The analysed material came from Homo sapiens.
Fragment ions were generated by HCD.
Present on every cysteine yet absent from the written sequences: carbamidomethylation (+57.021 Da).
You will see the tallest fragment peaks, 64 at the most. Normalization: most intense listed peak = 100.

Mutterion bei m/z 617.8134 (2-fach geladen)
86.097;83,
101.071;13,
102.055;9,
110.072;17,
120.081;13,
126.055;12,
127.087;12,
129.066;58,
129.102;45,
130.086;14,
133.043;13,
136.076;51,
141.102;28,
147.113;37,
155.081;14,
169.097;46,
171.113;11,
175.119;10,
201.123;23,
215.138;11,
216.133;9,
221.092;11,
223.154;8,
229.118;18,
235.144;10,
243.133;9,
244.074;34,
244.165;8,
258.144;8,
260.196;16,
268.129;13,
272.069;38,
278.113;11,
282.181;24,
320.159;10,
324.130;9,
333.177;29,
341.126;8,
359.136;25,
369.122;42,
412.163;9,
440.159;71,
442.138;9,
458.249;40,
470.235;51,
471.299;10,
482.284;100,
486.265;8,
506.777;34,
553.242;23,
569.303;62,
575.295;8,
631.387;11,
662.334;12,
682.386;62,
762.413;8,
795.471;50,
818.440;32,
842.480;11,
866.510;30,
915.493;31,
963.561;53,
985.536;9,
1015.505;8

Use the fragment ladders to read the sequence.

The uncharged mass of the precursor at m/z 617.8134 (2+) is 1233.612 Da.

y ions: C-terminus first, starting mass water plus a proton (19.018):
y1 147.113: +128.095 = K
y(n) 333.177: +186.064 = a gap, perhaps W, or A + D, or E + G
y(n) 470.235: +137.058 = H
y(n) 569.303: +99.068 = V
y(n) 682.386: +113.083 = L/I
y(n) 795.471: +113.085 = L/I
y(n) 866.510: +71.039 = A
y(n) 963.561: +97.051 = P
Gap between the last y ion and the whole peptide (MH+): 271.06 = an unread stretch

b series from the N-terminal end, starting value H+ (1.007):
b(n) 272.069: +271.062 = an unread stretch
b(n) 369.122: +97.053 = P
b(n) 440.159: +71.037 = A
b(n) 553.242: +113.083 = L/I

These singly charged ions give only part of the sequence: <gap 271.062>PALLVH<gap 186.064>K. Leu and Ile weigh the same, so both are written L.

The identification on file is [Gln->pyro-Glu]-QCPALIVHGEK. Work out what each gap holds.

The gap of 271.062 is [Gln->pyro-Glu]-QC[Carbamidomethyl], calculated 271.063.
The gap of 186.064 is GE, calculated 186.064.
Whole peptide: calculated 1233.618 Da, measured 1233.612.

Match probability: 99%
Ions assigned:
imm. L/I	86.097
imm. Q	101.071
imm. E	102.055
imm. H	110.072
y1-H2O	129.102
y1-NH3	130.086
imm. C(cam)	133.043
int(PA-CO)	141.102
y1	147.113
int(PA)	169.097
a2	244.074
y2-H2O	258.144
b2	272.069
int(PAL)	282.181
int(HGE)	324.130
y3	333.177
a3	341.126
b3	369.122
a4	412.163
b4	440.159
y4	470.235
y9(2+)	482.284
b5	553.242
y5	569.303
int(PALIVH)	631.387
y6	682.386
y7	795.471
y8	866.510
y9	963.561